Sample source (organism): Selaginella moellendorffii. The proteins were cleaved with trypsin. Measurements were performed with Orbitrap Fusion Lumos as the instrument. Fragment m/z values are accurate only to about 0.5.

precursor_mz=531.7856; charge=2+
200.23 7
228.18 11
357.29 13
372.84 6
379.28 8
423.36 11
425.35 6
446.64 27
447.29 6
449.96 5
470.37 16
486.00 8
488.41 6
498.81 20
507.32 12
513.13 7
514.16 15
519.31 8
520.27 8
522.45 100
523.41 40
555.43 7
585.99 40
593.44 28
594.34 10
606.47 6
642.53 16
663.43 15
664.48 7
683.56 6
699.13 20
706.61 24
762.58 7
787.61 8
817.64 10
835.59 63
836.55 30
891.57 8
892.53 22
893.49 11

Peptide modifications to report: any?
Yes. Reportable: oxidation on M7.

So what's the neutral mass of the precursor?
Computed: 1061.557 Da. Method: (m/z − 1.00728) × 2.

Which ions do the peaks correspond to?
423.36: y3, 522.45: y4, 593.44: y5, 706.61: y6, 835.59: y7, 228.18: b2, 357.29: b3, 470.37: b4, 787.61: b7, 817.64: y7-H2O, 200.23: a2, 594.34: y5 isotope, 836.55: y7 isotope

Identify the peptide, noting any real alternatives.
NIEIAVM[Oxidation]TR (99%)

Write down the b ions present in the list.
b2, b3, b4 and b7.

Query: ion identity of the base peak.
The annotation at m/z 522.45 is y4, which stands for the last 4 residues (VMTR), charge 1+.

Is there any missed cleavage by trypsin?
Count: 0.